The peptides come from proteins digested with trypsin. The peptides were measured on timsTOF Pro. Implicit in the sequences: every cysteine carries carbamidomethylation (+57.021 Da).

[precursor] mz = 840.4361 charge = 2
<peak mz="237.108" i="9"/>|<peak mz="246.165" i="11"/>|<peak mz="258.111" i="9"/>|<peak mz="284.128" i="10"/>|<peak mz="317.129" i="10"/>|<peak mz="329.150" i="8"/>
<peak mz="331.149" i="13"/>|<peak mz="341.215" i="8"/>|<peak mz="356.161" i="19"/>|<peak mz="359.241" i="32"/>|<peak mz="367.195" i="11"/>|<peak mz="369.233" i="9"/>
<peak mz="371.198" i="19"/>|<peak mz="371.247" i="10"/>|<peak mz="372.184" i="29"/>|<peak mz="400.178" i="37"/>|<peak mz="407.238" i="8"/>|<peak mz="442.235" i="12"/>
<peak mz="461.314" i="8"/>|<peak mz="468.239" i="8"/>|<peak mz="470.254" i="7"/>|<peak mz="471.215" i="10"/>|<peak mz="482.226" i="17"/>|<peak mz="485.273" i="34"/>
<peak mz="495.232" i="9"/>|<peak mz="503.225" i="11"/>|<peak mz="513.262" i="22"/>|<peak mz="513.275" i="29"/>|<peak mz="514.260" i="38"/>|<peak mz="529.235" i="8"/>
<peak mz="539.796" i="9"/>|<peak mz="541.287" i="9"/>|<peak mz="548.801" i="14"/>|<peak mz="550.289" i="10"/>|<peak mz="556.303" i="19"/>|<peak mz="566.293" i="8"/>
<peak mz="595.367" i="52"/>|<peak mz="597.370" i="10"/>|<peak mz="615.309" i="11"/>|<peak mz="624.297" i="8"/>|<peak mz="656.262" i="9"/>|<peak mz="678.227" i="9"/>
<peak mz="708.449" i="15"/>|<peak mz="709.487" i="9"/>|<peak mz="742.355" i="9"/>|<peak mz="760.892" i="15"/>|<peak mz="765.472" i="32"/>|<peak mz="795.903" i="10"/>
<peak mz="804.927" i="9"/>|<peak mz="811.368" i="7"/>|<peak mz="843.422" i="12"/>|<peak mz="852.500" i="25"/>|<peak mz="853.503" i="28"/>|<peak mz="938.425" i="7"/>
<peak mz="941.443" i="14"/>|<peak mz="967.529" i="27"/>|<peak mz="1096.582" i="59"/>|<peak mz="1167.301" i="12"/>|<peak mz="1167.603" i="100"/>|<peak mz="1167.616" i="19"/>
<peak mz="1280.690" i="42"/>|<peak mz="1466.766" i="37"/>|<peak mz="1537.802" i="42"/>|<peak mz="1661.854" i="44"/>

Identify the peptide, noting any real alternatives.
AAAGELAEDSGLHVLAR
Est. probability: 0.99

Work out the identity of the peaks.
359.241 [y3+], 372.184 [a5+], 400.178 [b5+], 407.238 [GLHV internal], 485.273 [a6+], 513.262 [b6+], 539.796 [y10-H2O++], 548.801 [y10++], 566.293 [b7-H2O+], 595.367 [y5+], 708.449 [y6+], 760.892 [y15-NH3++], 765.472 [y7+], 795.903 [y16-H2O++], 804.927 [y16++], 852.500 [y8+], 853.503 [y8+ isotope], 967.529 [y9+], 1096.582 [y10+], 1167.616 [y11+], 1280.690 [y12+], 1466.766 [y14+], 1537.802 [y15+]

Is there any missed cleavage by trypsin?
None present.

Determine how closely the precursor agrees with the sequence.
The computed m/z is 840.4392; the error is therefore -3.7 ppm.